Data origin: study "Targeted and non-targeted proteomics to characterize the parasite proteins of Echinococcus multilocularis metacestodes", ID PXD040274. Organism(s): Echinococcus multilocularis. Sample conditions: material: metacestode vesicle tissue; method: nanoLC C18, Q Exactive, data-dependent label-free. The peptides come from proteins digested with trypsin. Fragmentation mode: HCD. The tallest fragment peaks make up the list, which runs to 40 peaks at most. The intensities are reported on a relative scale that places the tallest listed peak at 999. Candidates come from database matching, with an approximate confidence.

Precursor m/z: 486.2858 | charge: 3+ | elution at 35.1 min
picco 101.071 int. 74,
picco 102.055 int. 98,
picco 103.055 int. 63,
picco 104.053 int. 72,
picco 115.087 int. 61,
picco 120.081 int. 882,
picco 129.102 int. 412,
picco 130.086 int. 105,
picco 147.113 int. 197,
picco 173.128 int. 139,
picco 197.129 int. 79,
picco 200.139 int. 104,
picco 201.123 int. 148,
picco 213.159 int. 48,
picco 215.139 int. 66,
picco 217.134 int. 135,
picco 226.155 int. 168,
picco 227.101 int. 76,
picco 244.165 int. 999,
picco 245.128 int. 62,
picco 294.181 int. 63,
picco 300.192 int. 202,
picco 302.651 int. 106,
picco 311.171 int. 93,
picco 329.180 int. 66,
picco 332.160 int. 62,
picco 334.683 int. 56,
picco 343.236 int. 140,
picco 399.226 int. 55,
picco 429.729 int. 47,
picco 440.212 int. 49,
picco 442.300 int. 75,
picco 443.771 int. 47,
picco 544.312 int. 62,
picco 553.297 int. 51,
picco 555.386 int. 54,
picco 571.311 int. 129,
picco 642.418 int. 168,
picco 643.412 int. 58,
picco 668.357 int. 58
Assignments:
- 102.055: imm. E
- 120.081: imm. F
- 129.102: y1-H2O
- 130.086: y1-NH3
- 147.113: y1
- 173.128: internal SL-CO
- 197.129: internal VP
- 200.139: b2
- 201.123: internal SL
- 213.159: internal LV
- 217.134: internal PF-CO
- 226.155: y2-H2O
- 227.101: internal EP
- 244.165: y2
- 245.128: internal PF
- 300.192: internal SLV
- 311.171: b3-H2O
- 329.180: b3
- 332.160: internal PFS
- 334.683: b6^2+
- 343.236: y3
- 442.300: y4
- 443.771: y8^2+
- 544.312: internal PFSLV
- 553.297: b5-H2O
- 555.386: y5
- 571.311: b5
- 642.418: y6
- 668.357: b6
Possible identities:
- AKELEPFSLVVPK, 0.99
Mods: none | Bonds covered: 10 of 12 | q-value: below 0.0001 | Organism: Echinococcus multilocularis | Precursor neutral mass: 1455.836 Da